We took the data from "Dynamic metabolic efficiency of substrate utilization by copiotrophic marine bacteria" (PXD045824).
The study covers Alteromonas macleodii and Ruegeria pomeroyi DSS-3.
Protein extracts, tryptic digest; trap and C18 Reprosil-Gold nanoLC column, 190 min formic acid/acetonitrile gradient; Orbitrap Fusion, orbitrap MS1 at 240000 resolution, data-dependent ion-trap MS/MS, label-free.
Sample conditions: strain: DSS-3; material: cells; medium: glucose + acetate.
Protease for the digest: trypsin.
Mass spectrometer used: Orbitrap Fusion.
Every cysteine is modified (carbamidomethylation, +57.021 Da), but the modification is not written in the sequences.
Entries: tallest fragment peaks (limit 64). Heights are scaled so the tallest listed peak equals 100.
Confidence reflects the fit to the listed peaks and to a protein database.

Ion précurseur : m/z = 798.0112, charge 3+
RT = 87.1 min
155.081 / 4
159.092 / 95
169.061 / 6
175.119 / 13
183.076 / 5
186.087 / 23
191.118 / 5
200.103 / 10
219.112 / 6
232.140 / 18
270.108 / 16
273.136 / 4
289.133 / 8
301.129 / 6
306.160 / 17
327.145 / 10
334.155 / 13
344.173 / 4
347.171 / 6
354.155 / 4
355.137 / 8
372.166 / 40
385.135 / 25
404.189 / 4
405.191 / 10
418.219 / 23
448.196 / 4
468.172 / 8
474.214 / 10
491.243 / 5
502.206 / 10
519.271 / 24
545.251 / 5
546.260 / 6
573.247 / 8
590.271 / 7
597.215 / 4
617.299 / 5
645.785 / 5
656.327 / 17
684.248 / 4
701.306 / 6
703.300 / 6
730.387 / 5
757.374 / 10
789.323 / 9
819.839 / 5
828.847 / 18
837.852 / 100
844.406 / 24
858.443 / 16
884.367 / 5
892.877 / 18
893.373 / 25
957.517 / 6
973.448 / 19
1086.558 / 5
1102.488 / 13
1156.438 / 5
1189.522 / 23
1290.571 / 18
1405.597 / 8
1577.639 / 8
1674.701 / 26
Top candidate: ANWFAQPGDDTSEESTHTWGR
Probability: 99%
Modifications: none | Formula: C103H142N30O37 | Error: -1.4 ppm | Explained intensity: 86% | Backbone bonds with an ion: 17 of 20 | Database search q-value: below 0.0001 | Source protein: Aminomethyl transferase family protein (SPO3400, Q5LN12) | Species: Ruegeria pomeroyi | Residues the ladder does not order: A1-N2, F4-A5, G8-D9
Annotation: 175.119 [y1+]; 232.140 [y2+]; 418.219 [y3+]; 519.271 [y4+]; 656.327 [y5+]; 757.374 [y6+]; 844.406 [y7+]; 973.448 [y8+]; 1102.488 [y9+]; 1189.522 [y10+]; 1290.571 [y11+]; 645.785 [y11++]; 1405.597 [y12+]; 703.300 [y12++]; 1577.639 [y14+]; 789.323 [y14++]; 1674.701 [y15+]; 837.852 [y15++]; 186.087 [b2+]; 372.166 [b3+]; 590.271 [b5+]; 828.847 [y15-H2O++]; 892.877 [y16-H2O++]; 893.373 [y16-NH3++]; 169.061 [b2-NH3+]; 354.155 [b3-H2O+]; 355.137 [b3-NH3+]; 502.206 [b4-NH3+]; 573.247 [b5-NH3+]; 701.306 [b6-NH3+]; 344.173 [a3+]; 155.081 [int. PG]; 191.118 [int. FA-CO]; 200.103 [int. AQ]; 219.112 [int. FA]; 270.108 [int. PGD]; 273.136 [int. NW-CO]; 301.129 [int. NW]; 306.160 [int. WF-CO]; 334.155 [int. WF]; 347.171 [int. FAQ]; 385.135 [int. PGDD]; 405.191 [int. WFA]; 448.196 [int. NWF]; 159.092 [imm W]
Likely co-fragmented peptide: ADYSAEVGALAAAGGDR (2+, m/z 797.38): 404.189 [y4+]; 546.260 [y6+]; 617.299 [y7+]; 730.387 [y8+]; 858.443 [y10+]; 1086.558 [y12+]